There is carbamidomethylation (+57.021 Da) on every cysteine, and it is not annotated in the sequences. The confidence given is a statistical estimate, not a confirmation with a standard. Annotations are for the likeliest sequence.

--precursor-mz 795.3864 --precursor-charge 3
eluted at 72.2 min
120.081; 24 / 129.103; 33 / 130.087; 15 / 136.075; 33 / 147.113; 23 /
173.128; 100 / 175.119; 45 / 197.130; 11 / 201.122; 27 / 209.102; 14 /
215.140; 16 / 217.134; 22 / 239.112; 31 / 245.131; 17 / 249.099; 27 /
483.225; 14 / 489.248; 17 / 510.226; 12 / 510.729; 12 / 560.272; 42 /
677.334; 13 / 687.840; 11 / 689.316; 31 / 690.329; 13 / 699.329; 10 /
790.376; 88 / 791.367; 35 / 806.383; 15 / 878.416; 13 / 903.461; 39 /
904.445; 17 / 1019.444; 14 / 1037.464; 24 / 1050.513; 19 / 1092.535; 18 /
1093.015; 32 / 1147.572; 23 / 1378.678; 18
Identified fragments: {"y(1)": 175.119, "y(4)": 489.248, "y(5)": 560.272, "y(6)": 689.316, "y(7)": 790.376, "y(8)": 903.461, "y(9)": 1050.513, "y(10)": 1147.572, "y(13)": 1378.678, "y(21)^2": 1092.535, "b(2)": 201.122, "y(16)-NH3^2": 878.416, "b(18)-NH3^2": 904.445, "a(2)": 173.128, "LT-H2O internal": 197.130, "LT internal": 215.140, "imm F": 120.081}
Proposed peptide: SLPGGSLQHEGSSPFLTEANAER
ID confidence: 0.90
Modified residues: none | Formula: C101H158N30O37 | Mass error: -1.3 ppm | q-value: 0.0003

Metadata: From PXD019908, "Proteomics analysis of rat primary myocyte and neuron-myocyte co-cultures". Source species: Rattus norvegicus. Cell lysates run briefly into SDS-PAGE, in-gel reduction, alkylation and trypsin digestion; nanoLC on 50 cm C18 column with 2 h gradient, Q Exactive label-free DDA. Conditions of this sample: material: neonatal cardiomyocyte and sympathetic neuron co-culture cells; treatment: co-culture with sympathetic stellate neurons. The digestion used trypsin. Run on Q Exactive.